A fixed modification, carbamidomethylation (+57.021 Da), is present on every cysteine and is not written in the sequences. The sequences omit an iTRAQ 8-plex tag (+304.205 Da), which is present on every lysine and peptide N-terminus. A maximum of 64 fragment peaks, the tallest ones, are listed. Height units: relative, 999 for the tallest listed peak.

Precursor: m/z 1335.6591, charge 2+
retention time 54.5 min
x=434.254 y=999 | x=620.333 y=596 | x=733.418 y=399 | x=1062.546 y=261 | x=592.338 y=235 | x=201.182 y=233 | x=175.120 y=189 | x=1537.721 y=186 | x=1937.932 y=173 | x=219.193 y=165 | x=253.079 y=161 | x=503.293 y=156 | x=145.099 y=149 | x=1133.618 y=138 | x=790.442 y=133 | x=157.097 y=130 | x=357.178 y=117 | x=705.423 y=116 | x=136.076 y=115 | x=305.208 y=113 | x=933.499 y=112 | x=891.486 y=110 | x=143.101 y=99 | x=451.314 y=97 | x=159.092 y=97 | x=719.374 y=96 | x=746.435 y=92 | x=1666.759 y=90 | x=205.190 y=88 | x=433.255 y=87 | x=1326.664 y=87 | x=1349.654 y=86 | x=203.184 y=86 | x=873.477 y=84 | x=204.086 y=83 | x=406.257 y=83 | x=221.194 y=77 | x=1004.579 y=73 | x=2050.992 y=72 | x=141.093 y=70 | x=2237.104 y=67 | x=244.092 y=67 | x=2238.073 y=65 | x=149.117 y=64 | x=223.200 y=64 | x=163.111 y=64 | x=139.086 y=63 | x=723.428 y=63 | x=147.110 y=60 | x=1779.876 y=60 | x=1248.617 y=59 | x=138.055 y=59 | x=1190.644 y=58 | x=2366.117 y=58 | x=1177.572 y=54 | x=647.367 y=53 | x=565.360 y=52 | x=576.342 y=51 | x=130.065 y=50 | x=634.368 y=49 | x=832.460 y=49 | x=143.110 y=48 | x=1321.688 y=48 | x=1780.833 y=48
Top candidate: EWIGTLEGMTADETLSETQVR
Estimated confidence: near certain, 99%
Mods: only the fixed ones | Molecular formula: C107[13C]7H184N29[15N]O41S | Precursor error: -4.7 ppm | Matched intensity: 63% | Backbone bonds with an ion: 17 of 20 | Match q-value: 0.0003 | Protein match: Vacuolar protein sorting-associated protein 28 homolog (C7M84_002561, A0A423TQJ8) | Precursor neutral mass: 2669.304 Da
Peaks accounted for: {"b1": 434.254, "b2": 620.333, "b3": 733.418, "y9": 1062.546, "a2": 592.338, "y1": 175.120, "y14": 1537.721, "y18": 1937.932, "y4": 503.293, "b7": 1133.618, "b4": 790.442, "a3": 705.423, "y8": 933.499, "b5": 891.486, "imm(W)": 159.092, "y6": 719.374, "y15": 1666.759, "p-H2O 2+": 1326.664, "y12": 1349.654, "b5-H2O": 873.477, "a1": 406.257, "b6": 1004.579, "y19": 2050.992, "y20": 2237.104, "y16": 1779.876, "y11": 1248.617, "b8": 1190.644, "y10": 1177.572, "y7": 832.460, "b9": 1321.688}

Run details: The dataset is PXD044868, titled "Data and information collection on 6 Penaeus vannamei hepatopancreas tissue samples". Sample: Penaeus vannamei. Sample conditions: material: hepatopancreas; treatment: white spot syndrome virus infection; time: 12 h post infection. Digested with trypsin. Acquired on Q Exactive HF.